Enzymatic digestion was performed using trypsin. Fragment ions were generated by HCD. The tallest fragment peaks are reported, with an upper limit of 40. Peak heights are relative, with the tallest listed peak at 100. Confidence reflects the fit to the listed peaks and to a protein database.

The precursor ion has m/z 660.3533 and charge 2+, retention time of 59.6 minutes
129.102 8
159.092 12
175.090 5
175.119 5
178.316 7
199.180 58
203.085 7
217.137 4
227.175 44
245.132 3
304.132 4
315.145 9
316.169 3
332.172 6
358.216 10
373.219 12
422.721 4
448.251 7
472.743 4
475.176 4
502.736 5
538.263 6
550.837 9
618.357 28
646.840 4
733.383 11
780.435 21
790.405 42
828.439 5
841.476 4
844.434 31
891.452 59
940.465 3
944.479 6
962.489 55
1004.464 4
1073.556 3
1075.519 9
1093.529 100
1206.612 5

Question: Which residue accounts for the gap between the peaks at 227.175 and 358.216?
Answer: A gap of 131.041 fits methionine (M), residue mass 131.040.

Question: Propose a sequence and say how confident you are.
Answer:
- IIMATGDGLTTAR, probability 99%

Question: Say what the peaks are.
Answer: 175.119: y1 +R; 448.251: y4 +TTA; 618.357: y6 +GL; 733.383: y7 +D; 790.405: y8 +G; 891.452: y9 +T; 962.489: y10 +A; 1093.529: y11 +M; 1206.612: y12 +I; 227.175: b2 +II; 358.216: b3 +M; 944.479: y10-H2O; 472.743: y10-H2O++; 1075.519: y11-H2O; 538.263: y11-H2O++; 199.180: a2; 175.090: MA-CO internal; 203.085: MA internal; 217.137: IM-CO internal; 245.132: IM internal; 304.132: MAT internal; 316.169: IMA internal

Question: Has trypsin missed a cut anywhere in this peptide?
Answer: No site was missed.

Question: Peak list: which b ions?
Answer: b2 and b3.

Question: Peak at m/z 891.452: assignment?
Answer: That's y9 at m/z 891.452, in other words the last 9 residues (TGDGLTTAR), charge 1+.